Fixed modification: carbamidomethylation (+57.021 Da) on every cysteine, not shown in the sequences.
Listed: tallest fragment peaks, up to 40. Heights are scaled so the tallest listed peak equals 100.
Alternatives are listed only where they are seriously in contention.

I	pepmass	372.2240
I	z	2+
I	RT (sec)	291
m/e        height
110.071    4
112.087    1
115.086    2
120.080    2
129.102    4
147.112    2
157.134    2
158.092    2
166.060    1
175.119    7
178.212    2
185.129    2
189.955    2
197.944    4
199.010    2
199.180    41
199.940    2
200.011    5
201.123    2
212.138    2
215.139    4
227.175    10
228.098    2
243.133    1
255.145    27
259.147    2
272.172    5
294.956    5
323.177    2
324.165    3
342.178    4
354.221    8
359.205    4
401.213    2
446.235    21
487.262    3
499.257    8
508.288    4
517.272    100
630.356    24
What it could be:
1) LLASSPR (high, 99%)
Modifications: none; Monoisotopic mass: 742.4337 Da; Precursor mass error: -0.4 ppm; Matched intensity: 78%; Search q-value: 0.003; Neutral mass: 742.433 Da; Stretches of unproven order: none
Explained peaks: 112.09 (immonium R-NH3), 157.13 (LA-CO internal), 158.09 (y1-NH3), 175.12 (y1), 185.13 (LA internal), 199.18 (a2), 227.18 (b2), 255.15 (y2-NH3), 272.17 (y2), 342.18 (y3-NH3), 359.21 (y3), 446.24 (y4), 499.26 (y5-H2O), 517.27 (y5), 630.36 (y6)

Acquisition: The digesting enzyme was trypsin. The instrument used was Orbitrap Fusion Lumos.